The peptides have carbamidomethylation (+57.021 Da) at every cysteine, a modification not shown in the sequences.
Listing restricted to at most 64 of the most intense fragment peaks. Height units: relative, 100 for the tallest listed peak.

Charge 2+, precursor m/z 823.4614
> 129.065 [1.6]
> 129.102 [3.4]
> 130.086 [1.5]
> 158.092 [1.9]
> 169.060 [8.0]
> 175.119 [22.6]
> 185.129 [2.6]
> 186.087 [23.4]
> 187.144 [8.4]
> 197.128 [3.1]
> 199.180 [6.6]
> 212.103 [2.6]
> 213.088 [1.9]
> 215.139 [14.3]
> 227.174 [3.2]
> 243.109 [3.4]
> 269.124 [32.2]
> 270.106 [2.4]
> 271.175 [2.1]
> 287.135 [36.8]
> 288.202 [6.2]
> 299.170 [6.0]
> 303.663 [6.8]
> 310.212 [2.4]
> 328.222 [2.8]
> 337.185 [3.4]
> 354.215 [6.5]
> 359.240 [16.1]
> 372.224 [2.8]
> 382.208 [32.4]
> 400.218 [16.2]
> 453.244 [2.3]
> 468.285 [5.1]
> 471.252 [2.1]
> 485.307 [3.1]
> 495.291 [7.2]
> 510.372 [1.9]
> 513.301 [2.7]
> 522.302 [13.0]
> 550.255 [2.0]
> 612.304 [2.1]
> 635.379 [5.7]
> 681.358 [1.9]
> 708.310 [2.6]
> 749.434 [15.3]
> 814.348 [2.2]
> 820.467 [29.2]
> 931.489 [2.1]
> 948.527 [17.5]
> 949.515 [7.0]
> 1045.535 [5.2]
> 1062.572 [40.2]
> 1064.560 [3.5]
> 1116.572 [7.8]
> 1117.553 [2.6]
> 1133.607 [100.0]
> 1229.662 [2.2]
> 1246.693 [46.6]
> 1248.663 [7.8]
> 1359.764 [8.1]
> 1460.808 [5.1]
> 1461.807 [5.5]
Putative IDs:
  GQTLIANQANLYAIR 0.50
  GQTIIANQANLYAIR 0.50
Ion assignments for the leading candidate: a2 (158.09), b2-NH3 (169.06), y1 (175.12), IA internal (185.13), b2 (186.09), TL-CO internal (187.14), TL-H2O internal (197.13), LI-CO internal (199.18), TL internal (215.14), LI internal (227.17), NQ internal (243.11), b3-H2O (269.12), b3-NH3 (270.11), y2-NH3 (271.18), b3 (287.14), y2 (288.20), IAN internal (299.17), TLI-H2O internal (310.21), TLI internal (328.22), y3 (359.24), a4 (372.22), b4-H2O (382.21), b4 (400.22), a5 (485.31), b5-H2O (495.29), b5 (513.30), y4 (522.30), y5 (635.38), b7-NH3 (681.36), y6 (749.43), y7 (820.47), y8-NH3 (931.49), y8 (948.53), y9-NH3 (1045.54), y9 (1062.57), y10-NH3 (1116.57), y10 (1133.61), y11-NH3 (1229.66), y11 (1246.69), y12 (1359.76), y13 (1460.81), y13 M+1 (1461.81)

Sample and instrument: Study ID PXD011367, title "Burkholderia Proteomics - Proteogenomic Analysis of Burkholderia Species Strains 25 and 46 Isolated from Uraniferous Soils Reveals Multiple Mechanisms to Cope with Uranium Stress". Taxonomy: Burkholderia sp. H5.7(2011). Proteolytic enzyme: trypsin. Instrument for these spectra: Q Exactive.